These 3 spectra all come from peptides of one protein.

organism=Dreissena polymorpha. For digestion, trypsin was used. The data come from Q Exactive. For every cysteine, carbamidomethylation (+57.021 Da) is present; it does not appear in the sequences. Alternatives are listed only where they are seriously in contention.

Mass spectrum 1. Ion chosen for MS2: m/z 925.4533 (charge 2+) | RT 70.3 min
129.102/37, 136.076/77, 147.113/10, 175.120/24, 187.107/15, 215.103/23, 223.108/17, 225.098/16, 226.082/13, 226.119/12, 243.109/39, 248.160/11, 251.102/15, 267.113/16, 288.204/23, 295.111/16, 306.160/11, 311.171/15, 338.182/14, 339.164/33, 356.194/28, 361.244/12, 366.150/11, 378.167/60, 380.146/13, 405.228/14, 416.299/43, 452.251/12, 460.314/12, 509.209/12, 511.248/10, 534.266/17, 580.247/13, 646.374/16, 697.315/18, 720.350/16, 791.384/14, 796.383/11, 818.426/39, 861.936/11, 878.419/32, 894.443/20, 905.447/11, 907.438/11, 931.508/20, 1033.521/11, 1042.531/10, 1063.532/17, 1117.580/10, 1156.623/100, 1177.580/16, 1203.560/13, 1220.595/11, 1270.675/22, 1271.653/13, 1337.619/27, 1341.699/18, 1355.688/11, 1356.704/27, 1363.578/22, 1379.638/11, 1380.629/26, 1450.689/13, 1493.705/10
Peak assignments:
m/z 129.10: y1-H2O
m/z 136.08: Y immonium
m/z 147.11: y1
m/z 187.11: a2
m/z 215.10: b2
m/z 248.16: y2
m/z 361.24: y3
m/z 366.15: internal-YMA
m/z 378.17: b3
m/z 460.31: y4
m/z 509.21: b4
m/z 511.25: internal-PQLGD
m/z 580.25: b5
m/z 646.37: y6
m/z 818.43: y8
m/z 931.51: y9
m/z 1042.53: y10-NH3
m/z 1156.62: y11
m/z 1270.68: y12
m/z 1341.70: y13
Ranked matches:
1. DVYMANPQLGDADVLTK	0.99

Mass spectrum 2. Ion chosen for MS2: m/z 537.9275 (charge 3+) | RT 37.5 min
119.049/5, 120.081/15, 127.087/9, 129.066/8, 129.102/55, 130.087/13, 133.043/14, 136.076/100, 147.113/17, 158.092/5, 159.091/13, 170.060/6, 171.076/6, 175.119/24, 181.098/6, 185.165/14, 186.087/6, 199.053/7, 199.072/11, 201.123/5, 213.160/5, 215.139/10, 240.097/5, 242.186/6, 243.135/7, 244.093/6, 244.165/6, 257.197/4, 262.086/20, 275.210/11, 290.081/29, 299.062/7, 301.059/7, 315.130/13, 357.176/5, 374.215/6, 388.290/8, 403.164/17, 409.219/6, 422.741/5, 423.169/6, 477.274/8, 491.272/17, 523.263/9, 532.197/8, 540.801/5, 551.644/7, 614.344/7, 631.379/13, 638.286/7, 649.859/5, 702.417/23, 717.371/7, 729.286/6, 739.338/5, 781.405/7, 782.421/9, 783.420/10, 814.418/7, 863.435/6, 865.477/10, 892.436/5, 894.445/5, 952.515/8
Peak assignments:
m/z 129.10: y1-H2O
m/z 130.09: y1-NH3
m/z 133.04: a1
m/z 136.08: Y immonium
m/z 147.11: y1
m/z 158.09: internal-AN-CO
m/z 186.09: internal-AN
m/z 215.14: internal-EI-CO
m/z 242.19: internal-LK
m/z 243.14: internal-EI
m/z 244.09: internal-NE
m/z 257.20: y2-H2O
m/z 262.09: a2
m/z 275.21: y2
m/z 290.08: b2
m/z 315.13: internal-ANE
m/z 357.18: internal-NEL
m/z 388.29: y3
m/z 403.16: b3
m/z 614.34: y5-NH3
m/z 631.38: y5
m/z 702.42: y6
m/z 717.37: y12-H2O++
m/z 729.29: b6-H2O
m/z 865.48: y7
m/z 952.52: y8
Ranked matches:
1. CEIEQSYANELKK	0.99

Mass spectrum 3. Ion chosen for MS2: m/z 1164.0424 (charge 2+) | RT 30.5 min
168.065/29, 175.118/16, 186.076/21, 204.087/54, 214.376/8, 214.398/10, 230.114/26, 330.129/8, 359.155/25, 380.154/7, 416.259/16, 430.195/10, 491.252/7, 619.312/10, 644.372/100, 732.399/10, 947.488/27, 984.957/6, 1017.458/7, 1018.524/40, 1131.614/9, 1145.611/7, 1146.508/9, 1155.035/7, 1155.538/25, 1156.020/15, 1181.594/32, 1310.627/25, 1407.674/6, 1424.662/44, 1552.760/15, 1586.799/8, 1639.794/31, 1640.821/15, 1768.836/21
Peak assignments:
m/z 175.12: y1
m/z 230.11: b2
m/z 330.13: internal-EAE
m/z 359.16: b3
m/z 430.20: b4
m/z 491.25: y4
m/z 619.31: y5
m/z 732.40: y6
m/z 947.49: y8
m/z 984.96: y17++
m/z 1017.46: b9
m/z 1018.52: y9
m/z 1155.04: precursor-H2O++
m/z 1155.54: precursor-NH3++
m/z 1181.59: y10
m/z 1310.63: y11
m/z 1424.66: y12
m/z 1552.76: y13
m/z 1639.79: y14
m/z 1768.84: y15
Ranked matches:
1. TQEAEESKNEYASQLQTTNR	0.99

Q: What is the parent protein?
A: Formin-binding protein 1-like (DPMN_154553, A0A9D4FR11).

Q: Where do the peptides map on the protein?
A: CEIEQSYANELKK (36-48), TQEAEESKNEYASQLQTTNR (178-197), DVYMANPQLGDADVLTK (400-416).

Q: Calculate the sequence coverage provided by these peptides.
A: Covered residues: 50/578 (9%).